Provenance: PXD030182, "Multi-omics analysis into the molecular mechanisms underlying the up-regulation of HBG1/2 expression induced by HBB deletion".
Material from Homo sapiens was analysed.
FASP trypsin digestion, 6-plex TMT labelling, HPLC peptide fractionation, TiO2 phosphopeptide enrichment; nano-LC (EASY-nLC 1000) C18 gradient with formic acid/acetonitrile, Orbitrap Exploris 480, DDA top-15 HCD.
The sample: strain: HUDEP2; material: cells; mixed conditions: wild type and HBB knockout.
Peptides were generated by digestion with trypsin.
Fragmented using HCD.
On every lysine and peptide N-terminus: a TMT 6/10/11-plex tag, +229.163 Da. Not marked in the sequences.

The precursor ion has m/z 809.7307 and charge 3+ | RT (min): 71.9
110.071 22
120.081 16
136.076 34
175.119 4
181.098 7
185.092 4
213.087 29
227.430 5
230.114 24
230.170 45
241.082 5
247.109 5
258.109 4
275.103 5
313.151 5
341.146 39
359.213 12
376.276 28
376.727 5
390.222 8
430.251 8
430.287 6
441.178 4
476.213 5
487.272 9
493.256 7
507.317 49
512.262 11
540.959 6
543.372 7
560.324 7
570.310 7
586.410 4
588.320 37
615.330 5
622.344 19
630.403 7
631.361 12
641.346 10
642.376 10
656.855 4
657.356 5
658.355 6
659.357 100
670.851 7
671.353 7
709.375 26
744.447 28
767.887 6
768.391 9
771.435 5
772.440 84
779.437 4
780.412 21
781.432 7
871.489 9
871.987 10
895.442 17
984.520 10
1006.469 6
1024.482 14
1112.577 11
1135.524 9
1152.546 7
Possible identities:
#1 EAGTALPDQYQEDASDMK	confident
Calculated monoisotopic mass: 2426.1677 Da
Backbone bonds with an ion: 16 of 17
Taxon: Homo sapiens
Peaks accounted for: y1 +K = 376.28; y2 +M = 507.32; y3 +D = 622.34; y4 +S = 709.38; y5 +A = 780.41; y6 +D = 895.44; y7 +E = 1024.48; y8 +Q = 1152.55; b1 +E = 359.21; b2 +A = 430.25; b3 +G = 487.27; b4 +T = 588.32; b5 +A = 659.36; b6 +L = 772.44; b8 +PD = 984.52; b9 +Q = 1112.58; y7-H2O = 1006.47; y8-NH3 = 1135.52; b4-H2O = 570.31; b5-H2O = 641.35; a4 = 560.32; a5 = 631.36; a6 = 744.45; int(PD-CO) = 185.09; int(PD) = 213.09; int(AGT) = 230.11; int(QE) = 258.11; int(PDQ) = 341.15; imm(Y) = 136.08; tag ion = 230.17